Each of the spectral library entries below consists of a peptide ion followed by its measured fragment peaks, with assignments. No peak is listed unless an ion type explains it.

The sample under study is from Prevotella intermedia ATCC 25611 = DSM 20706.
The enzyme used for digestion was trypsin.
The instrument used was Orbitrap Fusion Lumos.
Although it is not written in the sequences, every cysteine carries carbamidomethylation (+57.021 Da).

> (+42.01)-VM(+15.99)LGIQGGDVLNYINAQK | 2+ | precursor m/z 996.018
(114.091 219) [a1]
(136.076 98) [imm Y]
(258.146 163) [y2-NH3]
(271.111 636) [b2-H2O]
(289.122 1000) [b2]
(299.172 127) [int(GIQ)]
(346.209 239) [y3]
(384.197 174) [b3-H2O]
(391.198 132) [int(LNY)]
(395.230 147) [b4-CH4SO]
(402.207 266) [b3]
(441.218 504) [b4-H2O]
(459.228 896) [b4]
(460.253 448) [y4]
(572.313 193) [b5]
(573.337 327) [y5]
(736.399 196) [y6]
(757.388 107) [b7]
(850.444 316) [y7]
(963.525 218) [y8]
(1062.599 130) [y9]
(1177.630 109) [y10]
(1291.664 630) [y12]
(1401.712 100) [y13-H2O]
(1402.701 413) [y13-NH3]
(1419.725 328) [y13]
(1589.837 182) [y15]
(1702.907 123) [y16]
Confidence in the match: 85%